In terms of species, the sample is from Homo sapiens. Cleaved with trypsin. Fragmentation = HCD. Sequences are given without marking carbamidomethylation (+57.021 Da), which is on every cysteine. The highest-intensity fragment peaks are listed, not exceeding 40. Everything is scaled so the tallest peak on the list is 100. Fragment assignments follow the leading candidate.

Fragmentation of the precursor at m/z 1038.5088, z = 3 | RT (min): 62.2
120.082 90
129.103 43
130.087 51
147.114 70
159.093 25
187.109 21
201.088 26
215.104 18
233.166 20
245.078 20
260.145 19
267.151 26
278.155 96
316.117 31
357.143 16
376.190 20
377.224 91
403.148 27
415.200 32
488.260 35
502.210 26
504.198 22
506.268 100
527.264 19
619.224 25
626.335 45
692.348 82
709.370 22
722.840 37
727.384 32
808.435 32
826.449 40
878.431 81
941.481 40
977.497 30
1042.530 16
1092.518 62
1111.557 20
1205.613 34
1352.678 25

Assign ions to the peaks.
147.114 y_1+ +K
278.155 y_2+ +M
377.224 y_3+ +V
506.268 y_4+ +E
692.348 y_5+ +W
878.431 y_6+ +W
977.497 y_7+ +V
1092.518 y_8+ +D
1205.613 y_9+ +L
1352.678 y_10+ +F
527.264 b_4+
626.335 b_5+ +V
727.384 b_6+ +T
826.449 b_7+ +V
941.481 b_8+ +D
1042.530 b_9+ +T
722.840 b_13++
129.103 y_1-H2O+
130.087 y_1-NH3+
260.145 y_2-H2O+
488.260 y_4-H2O+
709.370 b_6-H2O+
808.435 b_7-H2O+
1111.557 b_10-H2O+
233.166 a_2+
187.109 int. VD-CO
201.088 int. AE
215.104 int. VD
245.078 int. ED
316.117 int. AED
376.190 int. FLD
403.148 int. SAED
415.200 int. WEV
502.210 int. WWE
120.082 immonium F
159.093 immonium W

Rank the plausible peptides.
FLEHVTVDTSAEDVAFFLDVWWEVMK [very high, 99%]